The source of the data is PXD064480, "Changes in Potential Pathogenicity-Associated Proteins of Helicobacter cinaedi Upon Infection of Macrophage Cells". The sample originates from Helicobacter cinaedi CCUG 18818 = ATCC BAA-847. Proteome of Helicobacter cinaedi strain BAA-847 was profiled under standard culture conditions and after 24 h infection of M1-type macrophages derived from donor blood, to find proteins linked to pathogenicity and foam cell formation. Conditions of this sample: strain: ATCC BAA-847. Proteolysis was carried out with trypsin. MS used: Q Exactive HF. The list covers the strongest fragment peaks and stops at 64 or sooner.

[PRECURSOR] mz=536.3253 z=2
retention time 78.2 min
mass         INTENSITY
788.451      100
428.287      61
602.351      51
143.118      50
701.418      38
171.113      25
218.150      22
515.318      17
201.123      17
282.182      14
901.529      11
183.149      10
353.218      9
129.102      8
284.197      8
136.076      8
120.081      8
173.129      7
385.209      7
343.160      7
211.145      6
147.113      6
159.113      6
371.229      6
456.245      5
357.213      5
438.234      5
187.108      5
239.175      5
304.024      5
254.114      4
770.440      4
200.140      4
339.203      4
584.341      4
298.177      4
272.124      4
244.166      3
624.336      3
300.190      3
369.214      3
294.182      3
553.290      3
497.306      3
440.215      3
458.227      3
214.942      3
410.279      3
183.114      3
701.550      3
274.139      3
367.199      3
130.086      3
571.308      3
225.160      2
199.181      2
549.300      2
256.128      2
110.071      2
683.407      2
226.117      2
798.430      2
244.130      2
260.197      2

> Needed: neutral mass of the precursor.
The value is 1070.636 Da, the product of (m/z − 1.00728) and 2.

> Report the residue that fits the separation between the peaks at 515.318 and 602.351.
The two peaks differ by 87.033; this matches serine (S), residue mass 87.032.

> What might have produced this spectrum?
{"GLISVSSPIAK": "almost certain"}

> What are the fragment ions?
mz,ion
129.102,y_1-H2O
130.086,y_1-NH3
143.118,a_2
147.113,y_1
159.113,SV-CO internal
171.113,b_2
183.149,PI-CO internal
187.108,SV internal
200.140,y_2-H2O
201.123,y_2-NH3
211.145,PI internal
218.150,y_2
254.114,SSP-H2O internal
256.128,SVS-H2O internal
272.124,SSP internal
274.139,SVS internal
282.182,PIA internal
284.197,b_3
298.177,SPI internal
300.190,ISV internal
353.218,b_4-H2O
369.214,SPIA internal
371.229,b_4
385.209,SSPI internal
410.279,y_4-H2O
428.287,y_4
497.306,y_5-H2O
515.318,y_5
584.341,y_6-H2O
602.351,y_6
683.407,y_7-H2O
701.418,y_7
770.440,y_8-H2O
788.451,y_8
901.529,y_9

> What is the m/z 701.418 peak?
The m/z 701.418 peak is y_7, meaning the last 7 residues (VSSPIAK), charge 1+.

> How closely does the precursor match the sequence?
+2.3 ppm, based on a calculated m/z of 536.3241.

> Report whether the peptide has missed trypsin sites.
No missed cleavages.

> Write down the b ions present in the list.
b2, b3 and b4.